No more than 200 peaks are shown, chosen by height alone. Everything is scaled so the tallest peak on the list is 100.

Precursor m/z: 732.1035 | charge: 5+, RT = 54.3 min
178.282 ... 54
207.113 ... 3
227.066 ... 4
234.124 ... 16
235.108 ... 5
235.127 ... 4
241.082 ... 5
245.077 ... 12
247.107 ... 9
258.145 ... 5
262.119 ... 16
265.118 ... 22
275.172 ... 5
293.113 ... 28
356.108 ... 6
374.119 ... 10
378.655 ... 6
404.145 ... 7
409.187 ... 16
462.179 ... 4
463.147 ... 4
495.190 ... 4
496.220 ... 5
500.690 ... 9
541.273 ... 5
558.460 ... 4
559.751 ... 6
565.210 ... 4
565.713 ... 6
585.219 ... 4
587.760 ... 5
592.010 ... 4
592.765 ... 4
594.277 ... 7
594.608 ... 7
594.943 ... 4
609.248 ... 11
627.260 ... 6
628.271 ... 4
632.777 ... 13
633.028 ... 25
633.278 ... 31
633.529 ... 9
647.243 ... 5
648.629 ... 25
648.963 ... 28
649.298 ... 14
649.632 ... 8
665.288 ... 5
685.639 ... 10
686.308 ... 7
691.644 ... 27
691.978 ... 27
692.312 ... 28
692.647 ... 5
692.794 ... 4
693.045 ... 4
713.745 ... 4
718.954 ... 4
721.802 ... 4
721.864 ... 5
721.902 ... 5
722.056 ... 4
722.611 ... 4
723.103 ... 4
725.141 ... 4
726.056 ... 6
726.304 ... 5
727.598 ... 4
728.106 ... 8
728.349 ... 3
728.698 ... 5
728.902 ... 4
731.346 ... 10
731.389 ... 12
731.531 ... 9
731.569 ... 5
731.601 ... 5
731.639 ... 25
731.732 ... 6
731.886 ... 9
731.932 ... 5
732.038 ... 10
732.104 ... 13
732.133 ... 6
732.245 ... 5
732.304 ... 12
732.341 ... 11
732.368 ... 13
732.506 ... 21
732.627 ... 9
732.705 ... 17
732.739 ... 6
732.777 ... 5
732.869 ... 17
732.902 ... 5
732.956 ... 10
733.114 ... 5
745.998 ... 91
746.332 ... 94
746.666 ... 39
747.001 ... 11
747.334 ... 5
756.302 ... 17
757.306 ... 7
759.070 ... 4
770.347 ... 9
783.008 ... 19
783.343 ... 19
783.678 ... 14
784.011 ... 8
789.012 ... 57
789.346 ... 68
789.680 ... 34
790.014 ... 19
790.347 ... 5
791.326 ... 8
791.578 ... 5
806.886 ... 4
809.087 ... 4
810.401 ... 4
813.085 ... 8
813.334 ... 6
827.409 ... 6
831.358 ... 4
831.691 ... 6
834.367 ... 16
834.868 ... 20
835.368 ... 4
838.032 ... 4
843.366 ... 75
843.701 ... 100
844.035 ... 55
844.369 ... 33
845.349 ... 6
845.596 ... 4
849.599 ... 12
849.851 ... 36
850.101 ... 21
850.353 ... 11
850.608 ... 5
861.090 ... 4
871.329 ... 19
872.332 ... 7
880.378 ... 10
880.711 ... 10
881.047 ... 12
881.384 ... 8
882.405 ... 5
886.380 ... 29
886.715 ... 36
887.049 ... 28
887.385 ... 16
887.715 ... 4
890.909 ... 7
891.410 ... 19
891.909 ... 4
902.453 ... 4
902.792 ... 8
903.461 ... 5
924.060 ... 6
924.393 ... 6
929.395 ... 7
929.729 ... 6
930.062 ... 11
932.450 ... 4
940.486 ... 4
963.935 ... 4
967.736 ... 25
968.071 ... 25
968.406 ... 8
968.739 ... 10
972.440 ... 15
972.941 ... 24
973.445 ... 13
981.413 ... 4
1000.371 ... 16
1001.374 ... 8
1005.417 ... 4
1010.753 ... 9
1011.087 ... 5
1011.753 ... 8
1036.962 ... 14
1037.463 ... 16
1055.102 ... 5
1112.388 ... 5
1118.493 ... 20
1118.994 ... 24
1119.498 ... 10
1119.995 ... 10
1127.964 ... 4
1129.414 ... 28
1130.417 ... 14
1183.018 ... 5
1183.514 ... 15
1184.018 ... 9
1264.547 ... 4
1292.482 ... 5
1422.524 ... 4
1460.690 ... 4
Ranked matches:
#1 NFFSMEDEEYEYEYIETERESHEEHEQK	99%
Modified residues: none
Elemental formula: C158H218N38O61S
Theoretical neutral mass: 3655.4845 Da
Precursor error: -0.9 ppm
Intensity explained: 65%
Taxon: Bacillus subtilis
Residues the ladder does not order: N1-F2, E16-E24, H25-E26, Q27-K28
Assignments:
mz,ion
275.172,y2
541.273,y4
834.367,y13^2
890.909,y14^2
594.277,y14^3
972.440,y15^2
648.629,y15^3
1036.962,y16^2
691.644,y16^3
1118.493,y17^2
745.998,y17^3
1183.018,y18^2
789.012,y18^3
1264.547,y19^2
843.366,y19^3
886.380,y20^3
929.395,y21^3
967.736,y22^3
1010.753,y23^3
262.119,b2
409.187,b3
496.220,b4
627.260,b5
756.302,b6
871.329,b7
1000.371,b8
1129.414,b9
1292.482,b10
258.145,y2-17
963.935,y15-17^2
609.248,b5-18
1112.388,b9-17
234.124,a2
728.698,precursor-17^5
732.104,precursor^5
207.113,int FS-28
227.066,int ED-18
235.108,int FS
245.077,int ED
265.118,int EY-28
293.113,int EY
356.108,int EDE-18
374.119,int EDE
463.147,int SMED
495.190,int FSME
585.219,int EYEY
235.127,a2 isotope
594.608,y14^3 isotope
594.943,y14^3 2nd isotope
648.963,y15^3 isotope
649.298,y15^3 2nd isotope
649.632,y15^3 3rd isotope
691.978,y16^3 isotope
692.312,y16^3 2nd isotope
692.647,y16^3 3rd isotope
728.902,precursor-17^5 isotope
732.304,precursor^5 isotope
732.506,precursor^5 2nd isotope
732.705,precursor^5 3rd isotope
746.332,y17^3 isotope
746.666,y17^3 2nd isotope
747.001,y17^3 3rd isotope
757.306,b6 isotope
789.346,y18^3 isotope
789.680,y18^3 2nd isotope
790.014,y18^3 3rd isotope
834.868,y13^2 isotope
835.368,y13^2 2nd isotope
843.701,y19^3 isotope
844.035,y19^3 2nd isotope
844.369,y19^3 3rd isotope
872.332,b7 isotope
886.715,y20^3 isotope
887.049,y20^3 2nd isotope
887.385,y20^3 3rd isotope
929.729,y21^3 isotope
930.062,y21^3 2nd isotope
968.071,y22^3 isotope
968.406,y22^3 2nd isotope
968.739,y22^3 3rd isotope
972.941,y15^2 isotope
973.445,y15^2 2nd isotope
1001.374,b8 isotope
1011.087,y23^3 isotope
1037.463,y16^2 isotope
1118.994,y17^2 isotope
1119.498,y17^2 2nd isotope
1119.995,y17^2 3rd isotope
1130.417,b9 isotope

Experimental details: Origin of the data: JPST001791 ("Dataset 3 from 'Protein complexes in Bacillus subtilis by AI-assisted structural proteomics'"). Sample from Bacillus subtilis subsp. subtilis str. 168. Sample conditions: strain: 168; material: cells, soluble proteome; treatment: in-cell crosslinking with DSSO; extract: crosslinked peptides enriched by cation exchange and size exclusion chromatography. Proteolysis was carried out with trypsin. Instrument used: Orbitrap Fusion Lumos.